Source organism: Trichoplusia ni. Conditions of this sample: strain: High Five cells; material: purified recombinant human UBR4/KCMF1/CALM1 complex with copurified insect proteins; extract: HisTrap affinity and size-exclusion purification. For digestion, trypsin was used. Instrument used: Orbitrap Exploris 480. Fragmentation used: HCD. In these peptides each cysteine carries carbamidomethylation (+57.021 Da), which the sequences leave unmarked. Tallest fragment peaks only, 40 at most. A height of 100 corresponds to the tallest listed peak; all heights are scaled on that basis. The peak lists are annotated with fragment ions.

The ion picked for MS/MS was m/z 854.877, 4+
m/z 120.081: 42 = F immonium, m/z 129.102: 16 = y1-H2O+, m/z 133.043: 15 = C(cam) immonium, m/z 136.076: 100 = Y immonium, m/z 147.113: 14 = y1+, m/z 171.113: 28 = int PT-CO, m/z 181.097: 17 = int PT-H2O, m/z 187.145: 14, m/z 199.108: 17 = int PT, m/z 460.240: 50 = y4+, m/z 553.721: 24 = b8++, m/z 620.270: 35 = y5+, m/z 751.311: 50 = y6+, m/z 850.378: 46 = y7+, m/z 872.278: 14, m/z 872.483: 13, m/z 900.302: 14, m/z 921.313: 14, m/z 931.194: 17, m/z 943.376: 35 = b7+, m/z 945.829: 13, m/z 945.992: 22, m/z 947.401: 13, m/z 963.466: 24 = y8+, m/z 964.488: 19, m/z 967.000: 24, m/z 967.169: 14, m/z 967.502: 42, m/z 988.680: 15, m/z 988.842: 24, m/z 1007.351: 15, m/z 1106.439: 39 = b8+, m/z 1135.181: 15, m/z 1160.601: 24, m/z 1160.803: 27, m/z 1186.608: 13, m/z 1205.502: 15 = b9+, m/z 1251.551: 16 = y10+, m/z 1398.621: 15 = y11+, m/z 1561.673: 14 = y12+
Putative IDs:
#1 YRYECGNYVESASYLYFCQLVMCPTDK 90%
PTMs: only the fixed ones
Share of listed intensity explained: 62%
Bonds covered: 12 of 26